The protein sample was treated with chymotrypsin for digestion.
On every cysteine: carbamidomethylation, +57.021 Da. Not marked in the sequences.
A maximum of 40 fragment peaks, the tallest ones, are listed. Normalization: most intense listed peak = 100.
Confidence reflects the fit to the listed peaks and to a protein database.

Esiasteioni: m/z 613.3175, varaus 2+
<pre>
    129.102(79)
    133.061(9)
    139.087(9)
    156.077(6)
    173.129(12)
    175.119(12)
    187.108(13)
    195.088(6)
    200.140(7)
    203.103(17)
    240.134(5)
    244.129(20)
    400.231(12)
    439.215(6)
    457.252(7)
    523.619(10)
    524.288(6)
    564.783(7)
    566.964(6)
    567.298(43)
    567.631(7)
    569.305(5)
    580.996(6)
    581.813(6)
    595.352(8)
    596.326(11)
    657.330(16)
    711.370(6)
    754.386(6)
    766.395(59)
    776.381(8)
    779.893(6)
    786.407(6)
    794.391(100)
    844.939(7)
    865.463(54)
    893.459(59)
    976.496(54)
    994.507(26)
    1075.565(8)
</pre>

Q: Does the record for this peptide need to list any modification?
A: No.

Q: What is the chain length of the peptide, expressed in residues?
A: Residues: 11.

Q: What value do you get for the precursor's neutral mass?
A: Multiplying (m/z − 1.00728) by 2 gives a neutral mass of 1224.620 Da.

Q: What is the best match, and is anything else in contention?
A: RKDGAEHVTVN
Est. probability: 99%
Could also be: nothing close

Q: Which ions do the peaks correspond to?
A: y1 (133.061), y5 (569.305), b3 (400.231), b4 (457.252), b6 (657.330), b7 (794.391), b8 (893.459), b9 (994.507), b7-H2O (776.381), b9-H2O (976.496), b10-H2O (1075.565), a7 (766.395), a8 (865.463), internal KD (244.129)

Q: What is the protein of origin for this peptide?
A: DeHydrogenases, Short chain (dhs-22, Q9XVS9), residues 229 to 239.

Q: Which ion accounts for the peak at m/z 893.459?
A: At m/z 893.459: b8, corresponding to the first 8 residues (RKDGAEHV), charge 1+.